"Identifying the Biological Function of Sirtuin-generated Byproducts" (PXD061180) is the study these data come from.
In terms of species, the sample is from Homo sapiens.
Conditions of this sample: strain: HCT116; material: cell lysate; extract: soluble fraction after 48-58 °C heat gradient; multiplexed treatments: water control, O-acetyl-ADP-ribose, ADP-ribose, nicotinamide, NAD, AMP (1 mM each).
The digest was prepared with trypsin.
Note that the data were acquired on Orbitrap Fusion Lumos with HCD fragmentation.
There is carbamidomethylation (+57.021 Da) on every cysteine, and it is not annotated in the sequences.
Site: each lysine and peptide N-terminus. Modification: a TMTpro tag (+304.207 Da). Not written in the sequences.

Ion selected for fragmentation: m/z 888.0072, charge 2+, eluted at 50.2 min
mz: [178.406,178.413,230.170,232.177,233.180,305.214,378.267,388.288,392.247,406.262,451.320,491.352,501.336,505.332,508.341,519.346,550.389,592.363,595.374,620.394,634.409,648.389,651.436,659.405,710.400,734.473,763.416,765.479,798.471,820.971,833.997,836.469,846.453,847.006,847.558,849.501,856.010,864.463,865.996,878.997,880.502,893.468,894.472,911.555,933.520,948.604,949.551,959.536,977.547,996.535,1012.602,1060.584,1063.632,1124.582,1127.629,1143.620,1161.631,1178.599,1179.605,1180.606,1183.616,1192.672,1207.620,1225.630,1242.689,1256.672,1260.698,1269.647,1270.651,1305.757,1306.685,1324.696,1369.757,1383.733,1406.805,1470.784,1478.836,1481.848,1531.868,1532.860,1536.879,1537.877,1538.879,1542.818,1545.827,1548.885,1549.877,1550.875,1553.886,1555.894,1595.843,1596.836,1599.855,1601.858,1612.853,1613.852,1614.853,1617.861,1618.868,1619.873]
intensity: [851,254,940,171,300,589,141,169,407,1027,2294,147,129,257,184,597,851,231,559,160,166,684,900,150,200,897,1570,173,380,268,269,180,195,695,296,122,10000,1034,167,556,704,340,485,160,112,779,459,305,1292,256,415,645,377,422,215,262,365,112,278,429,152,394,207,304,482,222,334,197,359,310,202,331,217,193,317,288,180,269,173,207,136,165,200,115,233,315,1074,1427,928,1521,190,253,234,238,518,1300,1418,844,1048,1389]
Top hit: TIEDTLM[Oxidation]TVK 0.99
Modified residues: oxidation on M7
Molecular formula: C65[13C]14H137N13[15N]4O25S
Theoretical neutral mass: 1774.0043 Da
Explained intensity: 54%
Cleavages seen: 9 of 9
Source protein: Arfaptin-1 (ARFIP1, P53367)
Position in protein: 249-258
Taxon: Homo sapiens
Peak identities: y1 +K 451.320, y2 +V 550.389, y3 +T 651.436, y4 +M[Oxidation] 798.471, y5 +L 911.555, y6 +T 1012.602, y7 +D 1127.629, y8 +E 1256.672, y9 +I 1369.757, b1 +T 406.262, b2 +I 519.346, b3 +E 648.389, b4 +D 763.416, b5 +T 864.463, b6 +L 977.547, b7 +M[Oxidation] 1124.582, b8 +T 1225.630, b9 +V 1324.696, y3-NH3 634.409, y4-CH4SO 734.473, y5-CH4SO 847.558, y6-CH4SO 948.604, y7-CH4SO 1063.632, y8-CH4SO 1192.672, y9-CH4SO 1305.757, b2-H2O 501.336, b5-H2O 846.453, b6-H2O 959.536, b7-CH4SO 1060.584, b8-CH4SO 1161.631, b8-H2O 1207.620, b9-CH4SO 1260.698, b9-H2O 1306.685, a1 378.267, a2 491.352, a3 620.394, a5 836.469, a6 949.551, precursor-CH4SO^2 856.010, precursor-H2O^2 878.997, cleaved tag 305.214